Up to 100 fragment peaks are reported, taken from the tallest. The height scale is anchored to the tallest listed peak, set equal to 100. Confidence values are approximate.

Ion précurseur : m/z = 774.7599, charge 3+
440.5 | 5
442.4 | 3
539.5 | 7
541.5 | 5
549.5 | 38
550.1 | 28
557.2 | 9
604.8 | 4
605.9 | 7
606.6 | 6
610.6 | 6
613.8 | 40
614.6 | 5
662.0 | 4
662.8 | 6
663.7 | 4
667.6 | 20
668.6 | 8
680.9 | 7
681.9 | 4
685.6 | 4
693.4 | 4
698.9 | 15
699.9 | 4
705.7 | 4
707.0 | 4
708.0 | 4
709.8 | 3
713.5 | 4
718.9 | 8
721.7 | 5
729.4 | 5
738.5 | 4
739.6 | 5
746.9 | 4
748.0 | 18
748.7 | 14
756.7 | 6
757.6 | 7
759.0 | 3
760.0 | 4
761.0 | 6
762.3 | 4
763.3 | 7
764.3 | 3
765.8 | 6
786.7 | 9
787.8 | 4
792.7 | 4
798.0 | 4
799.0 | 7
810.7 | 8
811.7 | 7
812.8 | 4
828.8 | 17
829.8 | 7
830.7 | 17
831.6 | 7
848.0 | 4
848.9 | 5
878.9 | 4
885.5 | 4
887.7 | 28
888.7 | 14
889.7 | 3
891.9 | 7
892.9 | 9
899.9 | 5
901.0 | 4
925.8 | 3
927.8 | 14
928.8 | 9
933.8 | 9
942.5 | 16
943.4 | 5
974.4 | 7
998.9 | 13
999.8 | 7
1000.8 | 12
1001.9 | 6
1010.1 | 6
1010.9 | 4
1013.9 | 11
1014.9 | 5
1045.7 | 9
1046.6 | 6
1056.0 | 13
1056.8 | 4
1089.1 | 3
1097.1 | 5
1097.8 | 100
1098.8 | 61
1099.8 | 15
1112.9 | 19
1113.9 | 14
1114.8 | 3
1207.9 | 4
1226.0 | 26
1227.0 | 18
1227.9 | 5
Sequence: IVNITSTVVANLPLGYGAYAASK
Reliability: 0.99
Could also be: -
Calculated monoisotopic mass: 2321.2631 Da
Share of listed intensity explained: 57%
Backbone bonds with an ion: 12 of 22
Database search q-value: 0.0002
Neutral mass: 2321.258 Da
Annotated peaks:
* 1097.8 = y11
* 1098.8 = y11 iso1
* 613.8 = b12^2
* 549.5 = y11^2
* 887.7 = y9
* 1226.0 = b12
* 667.6 = y7
* 1112.9 = b11
* 1227.0 = b12 iso1
* 828.8 = b8 or b16^2
* 830.7 = y8
* 942.5 = y19^2
* 888.7 = y9 iso1
* 927.8 = b9
* 1113.9 = b11 iso1
* 998.9 = b10
* 1056.0 = y21^2
* 1000.8 = y10
* 892.9 = b18^2
* 928.8 = b9 iso1
* 557.2 = b11^2
* 810.7 = b8-H2O
* 668.6 = y7 iso1
* 831.6 = y8 iso1
* 999.8 = b10 iso1
* 539.5 = y5
* 1001.9 = y10 iso1
* 440.5 = b4
* 541.5 = b5

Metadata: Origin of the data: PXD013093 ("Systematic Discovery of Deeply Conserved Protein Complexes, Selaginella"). organism=Selaginella moellendorffii. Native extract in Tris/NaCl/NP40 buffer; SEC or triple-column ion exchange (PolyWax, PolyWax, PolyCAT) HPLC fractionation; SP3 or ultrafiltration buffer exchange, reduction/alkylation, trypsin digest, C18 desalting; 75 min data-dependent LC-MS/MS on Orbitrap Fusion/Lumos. Sample conditions: run type: fraction series; material: green tissue; extract: native protein extract, size exclusion chromatography; fraction: SEC fraction 23. Digest: trypsin. Instrument for these spectra: Orbitrap Fusion Lumos. Fragments were measured at unit resolution, so match them within 0.5 m/z.